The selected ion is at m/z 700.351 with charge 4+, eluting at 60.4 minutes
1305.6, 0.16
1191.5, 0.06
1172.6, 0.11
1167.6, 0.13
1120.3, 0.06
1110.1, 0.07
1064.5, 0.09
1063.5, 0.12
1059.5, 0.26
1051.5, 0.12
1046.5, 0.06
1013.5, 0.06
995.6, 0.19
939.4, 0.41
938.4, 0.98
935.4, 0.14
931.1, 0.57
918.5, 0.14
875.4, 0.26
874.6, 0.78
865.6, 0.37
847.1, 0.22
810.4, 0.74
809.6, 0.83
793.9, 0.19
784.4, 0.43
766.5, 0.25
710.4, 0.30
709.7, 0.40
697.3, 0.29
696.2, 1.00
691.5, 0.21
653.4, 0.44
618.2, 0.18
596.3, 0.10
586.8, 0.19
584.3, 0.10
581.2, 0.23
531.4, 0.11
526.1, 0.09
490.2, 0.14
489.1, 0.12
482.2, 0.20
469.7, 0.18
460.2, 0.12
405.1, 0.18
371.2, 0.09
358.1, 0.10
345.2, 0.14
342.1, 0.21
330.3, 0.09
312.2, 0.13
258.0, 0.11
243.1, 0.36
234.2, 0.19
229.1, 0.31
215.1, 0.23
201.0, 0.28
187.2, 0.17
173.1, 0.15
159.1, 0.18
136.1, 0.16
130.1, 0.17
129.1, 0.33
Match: HAASDVDLEIESLLNQQSTKEQQSK, 99%
Mods: none
Formula: C116H192N34O46
Matched intensity: 50%
Bonds covered: 13 of 24
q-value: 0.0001
Protein: N(6)-adenosine-methyltransferase catalytic subunit METTL3 (Mettl3, Q8C3P7)
Species: Mus musculus
Neutral mass: 2797.375 Da
What each peak is:
m/z 234.2: y2
m/z 490.2: y4
m/z 935.4: y8
m/z 1063.5: y9
m/z 1191.5: y10
m/z 596.3: y10^2
m/z 1305.6: y11
m/z 653.4: y11^2
m/z 709.7: y12^2
m/z 766.5: y13^2
m/z 874.6: y15^2
m/z 931.1: y16^2
m/z 995.6: y17^2
m/z 1110.1: y19^2
m/z 482.2: b5
m/z 581.2: b6
m/z 405.1: b8^2
m/z 938.4: b9
m/z 469.7: b9^2
m/z 1051.5: b10
m/z 129.1: y1-H2O
m/z 345.2: y3-NH3
m/z 918.5: y8-NH3
m/z 1046.5: y9-NH3
m/z 865.6: y15-H2O^2
m/z 809.6: b8 or y14^2
m/z 939.4: b9+i
m/z 1064.5: y9+i

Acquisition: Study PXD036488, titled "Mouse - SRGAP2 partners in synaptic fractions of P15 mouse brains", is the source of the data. Sample from Mus musculus. Sample conditions: strain: Swiss; material: brain synaptic membrane fraction; time: postnatal day 15; extract: co-immunoprecipitation, on-bead tryptic digest. Proteolytic enzyme: trypsin. Tandem mass spectra were obtained on Orbitrap Fusion by means of HCD fragmentation. Fragment tolerance: 0.5 m/z.